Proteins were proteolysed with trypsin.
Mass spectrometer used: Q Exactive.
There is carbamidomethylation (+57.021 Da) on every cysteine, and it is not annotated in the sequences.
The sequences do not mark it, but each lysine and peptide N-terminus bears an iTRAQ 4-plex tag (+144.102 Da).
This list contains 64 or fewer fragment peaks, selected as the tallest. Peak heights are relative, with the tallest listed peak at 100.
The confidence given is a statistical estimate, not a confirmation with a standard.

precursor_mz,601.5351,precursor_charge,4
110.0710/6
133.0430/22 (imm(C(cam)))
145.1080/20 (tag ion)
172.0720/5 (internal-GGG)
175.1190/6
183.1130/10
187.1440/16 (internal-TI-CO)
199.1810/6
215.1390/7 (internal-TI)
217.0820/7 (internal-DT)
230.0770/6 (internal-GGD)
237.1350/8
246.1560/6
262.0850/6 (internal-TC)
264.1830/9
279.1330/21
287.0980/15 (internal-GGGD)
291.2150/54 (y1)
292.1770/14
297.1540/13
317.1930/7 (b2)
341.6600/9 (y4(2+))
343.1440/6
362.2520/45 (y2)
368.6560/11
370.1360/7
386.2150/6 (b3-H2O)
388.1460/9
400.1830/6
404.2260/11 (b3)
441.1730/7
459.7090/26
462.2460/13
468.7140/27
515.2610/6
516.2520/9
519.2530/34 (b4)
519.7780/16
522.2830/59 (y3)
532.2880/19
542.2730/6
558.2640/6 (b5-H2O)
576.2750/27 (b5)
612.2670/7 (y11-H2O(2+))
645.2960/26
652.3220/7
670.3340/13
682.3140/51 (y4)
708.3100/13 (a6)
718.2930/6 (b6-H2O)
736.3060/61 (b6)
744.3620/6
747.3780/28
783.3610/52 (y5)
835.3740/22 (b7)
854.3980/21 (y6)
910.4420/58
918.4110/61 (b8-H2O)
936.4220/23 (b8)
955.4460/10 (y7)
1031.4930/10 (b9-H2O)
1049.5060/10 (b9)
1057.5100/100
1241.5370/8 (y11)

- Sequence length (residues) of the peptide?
  Number of residues: 21.

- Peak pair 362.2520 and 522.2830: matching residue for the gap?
  Gap 160.0310: cysteine (C) with carbamidomethylation, residue mass 160.0306.

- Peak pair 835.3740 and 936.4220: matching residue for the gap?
  Taking the difference yields 101.0480, in agreement with threonine (T), residue mass 101.0477.

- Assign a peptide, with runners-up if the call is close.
  ATSN(+0.98)GCVTIIGGGDTATCCAK
Assignment confidence: confident

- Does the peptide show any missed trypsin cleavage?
  Missed sites: 0.

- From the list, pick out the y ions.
  y1, y2, y3, y4, y5, y6, y7 and y11.